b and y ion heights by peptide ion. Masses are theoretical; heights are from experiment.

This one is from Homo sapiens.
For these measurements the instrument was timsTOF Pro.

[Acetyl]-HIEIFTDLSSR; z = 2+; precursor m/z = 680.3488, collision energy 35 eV
m=262.151 h=37 [y2]
m=293.161 h=42 [b2]
m=422.203 h=100 [b3]
m=462.267 h=47 [y4]
m=535.287 h=31 [b4]
m=577.294 h=8 [y5]
m=678.342 h=41 [y6]
m=682.356 h=29 [b5]
m=783.404 h=32 [b6]
m=825.410 h=49 [y7]
m=898.430 h=39 [b7]
m=938.494 h=41 [y8]
m=1067.537 h=90 [y9]
m=1180.621 h=29 [y10]

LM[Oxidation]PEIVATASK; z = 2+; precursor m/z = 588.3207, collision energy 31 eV
m=261.127 h=41 [b2]
m=305.182 h=40 [y3]
m=406.230 h=44 [y4]
m=477.267 h=41 [y5]
m=487.222 h=34 [b4]
m=576.335 h=31 [y6]
m=600.306 h=14 [b5]
m=689.419 h=42 [y7]
m=770.412 h=13 [b7]
m=818.462 h=6 [y8]
m=915.515 h=100 [y9]
m=1062.550 h=37 [y10]

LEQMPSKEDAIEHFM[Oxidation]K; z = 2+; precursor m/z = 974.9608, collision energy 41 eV
m=243.134 h=80 [b2]
m=294.148 h=83 [y2]
m=371.193 h=53 [b3]
m=441.217 h=58 [y3]
m=578.276 h=73 [y4]
m=707.318 h=32 [y5]
m=814.413 h=35 [b7]
m=820.402 h=100 [y6]
m=891.439 h=14 [y7]
m=943.455 h=88 [b8]
m=1058.482 h=14 [b9]
m=1135.509 h=64 [y9]

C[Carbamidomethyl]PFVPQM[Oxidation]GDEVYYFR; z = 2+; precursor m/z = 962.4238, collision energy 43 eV
m=258.091 h=10 [b2]
m=322.187 h=24 [y2]
m=405.159 h=85 [b3]
m=485.251 h=23 [y3]
m=504.228 h=100 [b4]
m=601.280 h=19 [b5]
m=648.314 h=12 [y4]
m=729.339 h=9 [b6]
m=747.382 h=14 [y5]
m=876.374 h=8 [b7]
m=876.425 h=13 [y6]
m=1048.423 h=13 [b9]
m=1048.473 h=19 [y8]
m=1276.534 h=4 [b11]
m=1323.567 h=9 [y10]
m=1420.620 h=16 [y11]
m=1439.597 h=3 [b12]